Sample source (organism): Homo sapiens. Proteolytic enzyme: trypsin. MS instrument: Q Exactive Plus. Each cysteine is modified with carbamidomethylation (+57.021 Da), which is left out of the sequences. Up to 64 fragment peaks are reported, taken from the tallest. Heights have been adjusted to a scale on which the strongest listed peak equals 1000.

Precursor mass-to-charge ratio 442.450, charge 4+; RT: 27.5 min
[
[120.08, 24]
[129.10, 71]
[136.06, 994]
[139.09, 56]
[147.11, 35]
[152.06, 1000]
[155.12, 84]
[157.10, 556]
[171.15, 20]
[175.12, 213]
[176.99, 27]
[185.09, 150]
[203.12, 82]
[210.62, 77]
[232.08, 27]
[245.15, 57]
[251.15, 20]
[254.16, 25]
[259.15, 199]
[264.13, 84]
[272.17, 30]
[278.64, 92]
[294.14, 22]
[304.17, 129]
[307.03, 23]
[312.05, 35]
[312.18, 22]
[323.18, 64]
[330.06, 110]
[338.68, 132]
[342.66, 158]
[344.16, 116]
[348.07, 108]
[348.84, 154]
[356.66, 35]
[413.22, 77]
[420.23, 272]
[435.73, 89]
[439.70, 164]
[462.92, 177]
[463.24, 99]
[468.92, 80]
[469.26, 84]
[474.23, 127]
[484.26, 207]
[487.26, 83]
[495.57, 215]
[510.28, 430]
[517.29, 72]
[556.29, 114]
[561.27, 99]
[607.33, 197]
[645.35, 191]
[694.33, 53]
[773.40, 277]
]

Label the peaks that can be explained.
{"y1 +R": 175.12, "y2 +H": 312.18, "y3 +T": 413.22, "y4 +P": 510.28, "y5 +P": 607.33, "y5²⁺": 304.17, "b2 +SP": 185.09, "y6-H3PO4²⁺": 338.68, "y7-H3PO4": 773.40, "y8-H3PO4²⁺": 435.73, "y9-H3PO4²⁺": 484.26, "y12-H3PO4²⁺": 694.33, "b3-H2O": 264.13, "b5-H2O": 517.29, "b5-H2O²⁺": 259.15, "b8-H2O²⁺": 439.70, "a2": 157.10}

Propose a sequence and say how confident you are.
SPPPRS[+79.9663]PPPS[+79.9663]PPTHR - 95%; else S[+79.9663]PPPRSPPPS[+79.9663]PPTHR - 5%

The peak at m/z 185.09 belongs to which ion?
The peak at m/z 185.09 is the ion b2, which here means the first 2 residues (SP), charge 1+.

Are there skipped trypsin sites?
1 left uncut: after R5.

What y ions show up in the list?
y1, y2, y3, y4 and y5.

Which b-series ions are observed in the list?
b2.